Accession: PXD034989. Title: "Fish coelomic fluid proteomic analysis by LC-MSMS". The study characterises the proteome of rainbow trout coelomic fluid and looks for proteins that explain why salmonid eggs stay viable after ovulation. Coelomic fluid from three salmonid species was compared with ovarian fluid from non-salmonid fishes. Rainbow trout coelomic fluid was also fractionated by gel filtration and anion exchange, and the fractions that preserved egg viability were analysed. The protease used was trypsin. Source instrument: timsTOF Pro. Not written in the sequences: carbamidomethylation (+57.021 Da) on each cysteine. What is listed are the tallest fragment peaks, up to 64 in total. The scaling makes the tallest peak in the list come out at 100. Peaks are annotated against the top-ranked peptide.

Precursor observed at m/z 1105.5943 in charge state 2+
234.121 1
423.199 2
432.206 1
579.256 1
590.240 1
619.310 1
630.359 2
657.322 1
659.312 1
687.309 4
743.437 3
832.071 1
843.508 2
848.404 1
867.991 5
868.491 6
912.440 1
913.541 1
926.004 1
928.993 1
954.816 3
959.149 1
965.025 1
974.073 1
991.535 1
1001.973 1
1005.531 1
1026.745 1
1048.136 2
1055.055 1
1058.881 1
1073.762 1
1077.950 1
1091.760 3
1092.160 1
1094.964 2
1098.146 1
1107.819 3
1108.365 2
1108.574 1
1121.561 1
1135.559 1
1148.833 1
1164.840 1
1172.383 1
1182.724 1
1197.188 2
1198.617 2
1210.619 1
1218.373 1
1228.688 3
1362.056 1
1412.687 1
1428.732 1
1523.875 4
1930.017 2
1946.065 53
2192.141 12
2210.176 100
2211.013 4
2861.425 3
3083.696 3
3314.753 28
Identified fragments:
y5: 630.359
y6 +L: 743.437
y8 +AV: 913.541
y11 +TVD: 1228.688
y14 +PVV: 1523.875
y16²⁺ +PN: 867.991
y18 +PN: 1946.065
y19²⁺ +Y: 1055.055
b6: 687.309
y18-NH3²⁺: 965.025
a6: 659.312
precursor: 2210.176
internal PNPN: 423.199
y16²⁺ isotope: 868.491
Top candidate: TYPNPNPVVTVDAVLNVELR
Conf.: 90%
Mods: none | Calculated mass: 2209.1743 Da | Mass error: -0.1 ppm | Precursor neutral mass: 2209.174 Da